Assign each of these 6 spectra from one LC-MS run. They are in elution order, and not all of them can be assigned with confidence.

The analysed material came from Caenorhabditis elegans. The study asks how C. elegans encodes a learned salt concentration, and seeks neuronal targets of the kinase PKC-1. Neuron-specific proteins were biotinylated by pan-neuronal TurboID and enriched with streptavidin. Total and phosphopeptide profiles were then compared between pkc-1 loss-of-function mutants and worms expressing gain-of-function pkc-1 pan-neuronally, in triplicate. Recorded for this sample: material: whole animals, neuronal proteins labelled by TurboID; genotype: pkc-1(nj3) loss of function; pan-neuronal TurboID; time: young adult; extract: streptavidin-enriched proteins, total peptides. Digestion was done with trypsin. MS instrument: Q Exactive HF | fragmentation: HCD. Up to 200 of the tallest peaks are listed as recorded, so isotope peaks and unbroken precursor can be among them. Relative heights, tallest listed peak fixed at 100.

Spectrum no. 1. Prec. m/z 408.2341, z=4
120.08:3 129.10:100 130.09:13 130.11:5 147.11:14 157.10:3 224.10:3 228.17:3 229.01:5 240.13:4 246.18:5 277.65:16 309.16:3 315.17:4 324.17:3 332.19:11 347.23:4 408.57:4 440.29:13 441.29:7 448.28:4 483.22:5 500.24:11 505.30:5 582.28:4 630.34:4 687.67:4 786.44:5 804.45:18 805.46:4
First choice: KEGQGVVKPTTGTTVK - near certain, 99%
PTMs: none
Cleavages seen: 8 of 15
Explained peaks:
ion	m/z
y1-H2O	129.10
y1-NH3	130.09
y1-H2O isotope	130.11
y1	147.11
y2-H2O	228.17
b2-H2O	240.13
y2	246.18
b3	315.17
y3	347.23
y4	448.28
b5-NH3	483.22
b5	500.24
y5	505.30
b6-NH3	582.28
y8-H2O	786.44
y8	804.45
y8 isotope	805.46

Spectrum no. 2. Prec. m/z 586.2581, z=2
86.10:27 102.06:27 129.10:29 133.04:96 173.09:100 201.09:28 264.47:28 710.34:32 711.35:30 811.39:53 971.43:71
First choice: AEC[Carbamidomethyl]TAETAYR - very likely, 90%
PTMs: carbamidomethylation on C3
Cleavages seen: 3 of 9
Explained peaks:
ion	m/z
imm(E)	102.06
imm(C(cam))	133.04
a2	173.09
b2	201.09
y6	710.34
y7	811.39
y8	971.43

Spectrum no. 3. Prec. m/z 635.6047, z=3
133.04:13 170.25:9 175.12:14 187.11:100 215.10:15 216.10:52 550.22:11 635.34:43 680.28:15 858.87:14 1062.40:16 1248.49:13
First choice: DVSQVQWC[Carbamidomethyl]QSHC[Carbamidomethyl]QDK - very likely, 90%
PTMs: carbamidomethylation on C8 and carbamidomethylation on C12
Cleavages seen: 4 of 14
Explained peaks:
ion	m/z
imm(C(cam))	133.04
a2	187.11
b2	215.10
internal SQ	216.10
y4	550.22
y10-NH3++	680.28
y8	1062.40
y9	1248.49

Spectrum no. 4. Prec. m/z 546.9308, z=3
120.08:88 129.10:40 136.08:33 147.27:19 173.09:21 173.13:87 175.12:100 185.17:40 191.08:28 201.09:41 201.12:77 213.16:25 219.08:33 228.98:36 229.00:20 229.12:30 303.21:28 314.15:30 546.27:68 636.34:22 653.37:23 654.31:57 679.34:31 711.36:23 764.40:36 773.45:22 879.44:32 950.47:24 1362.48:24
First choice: MSIVEEADQFGEKR - near certain, 99%
PTMs: none
Cleavages seen: 8 of 13
Explained peaks:
ion	m/z
imm(F)	120.08
internal EA-CO	173.09
internal SI-CO	173.13
y1	175.12
internal IV-CO	185.17
a2	191.08
internal EA	201.09
internal SI	201.12
internal IV	213.16
b2	219.08
internal VE	229.12
y2	303.21
b3-H2O	314.15
y5	636.34
y11++	654.31
y6	764.40
y7	879.44
y8	950.47

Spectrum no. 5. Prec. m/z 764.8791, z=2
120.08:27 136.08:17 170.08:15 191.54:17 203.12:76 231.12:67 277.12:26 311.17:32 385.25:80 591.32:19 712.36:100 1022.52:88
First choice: MVFEPNVPDDPLR - very likely, 90%
PTMs: none
Cleavages seen: 4 of 12
Explained peaks:
ion	m/z
imm(F)	120.08
a2	203.12
b2	231.12
internal FE	277.12
internal PNV	311.17
y3	385.25
y6	712.36
y9	1022.52

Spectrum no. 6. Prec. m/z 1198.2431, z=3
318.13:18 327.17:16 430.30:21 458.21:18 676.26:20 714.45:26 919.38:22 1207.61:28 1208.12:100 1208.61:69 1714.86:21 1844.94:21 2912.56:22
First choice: TTDFDNATALEPTQMLEFDESSIQGHGQVVALK - toss-up, 60%
Explained peaks:
ion	m/z
b3	318.13
internal PTQ	327.17
y4	430.30
internal PTQM	458.21
b6-H2O	676.26
y7	714.45
b9-H2O	919.38
y22++	1207.61